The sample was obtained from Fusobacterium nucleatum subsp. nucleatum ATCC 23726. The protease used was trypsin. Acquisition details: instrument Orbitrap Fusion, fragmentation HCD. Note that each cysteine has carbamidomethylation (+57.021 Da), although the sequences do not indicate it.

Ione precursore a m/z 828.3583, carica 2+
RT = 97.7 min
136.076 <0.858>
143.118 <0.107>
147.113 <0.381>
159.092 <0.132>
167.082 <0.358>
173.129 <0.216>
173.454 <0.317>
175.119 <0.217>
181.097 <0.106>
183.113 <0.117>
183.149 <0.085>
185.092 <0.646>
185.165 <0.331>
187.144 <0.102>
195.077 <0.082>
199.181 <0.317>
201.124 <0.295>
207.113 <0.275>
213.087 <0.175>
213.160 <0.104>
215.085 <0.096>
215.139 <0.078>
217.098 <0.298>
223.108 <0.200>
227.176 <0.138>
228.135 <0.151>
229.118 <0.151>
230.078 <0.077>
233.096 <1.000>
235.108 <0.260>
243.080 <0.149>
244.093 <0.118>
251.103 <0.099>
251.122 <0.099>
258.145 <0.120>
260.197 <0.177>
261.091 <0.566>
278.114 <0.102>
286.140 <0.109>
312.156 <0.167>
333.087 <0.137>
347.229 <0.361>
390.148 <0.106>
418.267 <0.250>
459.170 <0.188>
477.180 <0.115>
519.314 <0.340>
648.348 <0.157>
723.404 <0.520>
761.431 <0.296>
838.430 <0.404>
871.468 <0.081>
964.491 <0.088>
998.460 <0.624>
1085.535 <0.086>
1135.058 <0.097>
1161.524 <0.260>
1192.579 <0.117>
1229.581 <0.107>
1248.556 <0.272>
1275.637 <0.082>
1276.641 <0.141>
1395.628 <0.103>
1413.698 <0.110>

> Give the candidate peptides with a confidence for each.
EMFSYCDGFTASLK [99%]

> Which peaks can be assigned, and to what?
m/z 147.113: y1
m/z 260.197: y2
m/z 347.229: y3
m/z 418.267: y4
m/z 519.314: y5
m/z 723.404: y7
m/z 838.430: y8
m/z 998.460: y9
m/z 1161.524: y10
m/z 1248.556: y11
m/z 1395.628: y12
m/z 261.091: b2
m/z 243.080: b2-H2O
m/z 390.148: b3-H2O
m/z 477.180: b4-H2O
m/z 233.096: a2
m/z 173.129: int(SL-CO)
m/z 183.113: int(SL-H2O)
m/z 201.124: int(SL)
m/z 207.113: int(FS-CO)
m/z 217.098: int(FS-H2O)
m/z 223.108: int(SY-CO)
m/z 235.108: int(FS)
m/z 251.103: int(SY)
m/z 333.087: int(CDG)
m/z 136.076: Imm-Y

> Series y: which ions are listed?
y1, y2, y3, y4, y5, y7, y8, y9, y10, y11 and y12.

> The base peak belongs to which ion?
m/z 233.096 is due to a2, that is, the first 2 residues (EM), charge 1+, minus CO.

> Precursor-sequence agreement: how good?
The calculated m/z equals 828.3576; accordingly, the error equals +0.8 ppm.